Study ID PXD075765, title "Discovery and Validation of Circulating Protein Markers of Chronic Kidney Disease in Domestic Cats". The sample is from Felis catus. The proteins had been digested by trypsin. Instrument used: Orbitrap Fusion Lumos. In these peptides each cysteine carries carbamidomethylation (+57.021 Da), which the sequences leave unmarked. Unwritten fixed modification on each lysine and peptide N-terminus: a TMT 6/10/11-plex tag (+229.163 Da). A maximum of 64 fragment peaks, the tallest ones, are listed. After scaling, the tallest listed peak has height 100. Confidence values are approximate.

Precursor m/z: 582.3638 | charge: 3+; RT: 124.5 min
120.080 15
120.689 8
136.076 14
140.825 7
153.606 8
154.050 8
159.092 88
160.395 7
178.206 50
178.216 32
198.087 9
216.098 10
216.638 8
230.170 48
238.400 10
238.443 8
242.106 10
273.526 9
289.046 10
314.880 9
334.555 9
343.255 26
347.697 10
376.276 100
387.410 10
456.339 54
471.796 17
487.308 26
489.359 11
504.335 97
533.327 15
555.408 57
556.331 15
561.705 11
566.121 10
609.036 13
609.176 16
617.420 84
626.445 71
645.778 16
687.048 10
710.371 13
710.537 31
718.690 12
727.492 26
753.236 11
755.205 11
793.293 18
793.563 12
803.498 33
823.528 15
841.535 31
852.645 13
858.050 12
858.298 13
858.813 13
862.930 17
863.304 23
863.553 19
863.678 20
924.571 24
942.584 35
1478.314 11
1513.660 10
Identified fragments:
y1 +K 376.276
y2 +Q 504.335
y3 +L 617.420
y4 +W 803.498
b1 +L 343.255
b2 +I 456.339
b3 +V 555.408
b4 +A 626.445
b5 +T 727.492
b6 +N 841.535
b7 +T 942.584
y2-NH3 487.308
b6-H2O 823.528
b7-H2O 924.571
internal-TN-H2O 198.087
internal-TN 216.098
W immonium 159.092
intact tag 230.170
Ranked matches:
  LIVATNTWLQK: firm
Calculated monoisotopic mass: 1744.0653 Da; Precursor error: +2.5 ppm; Bonds covered: 10 of 10; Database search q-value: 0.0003; Protein: Vitellogenin domain-containing protein (APOB, A0ABI7X5H2); Protein positions: 1225-1235; Precursor neutral mass: 1744.070 Da; Residues whose order the peaks leave open: none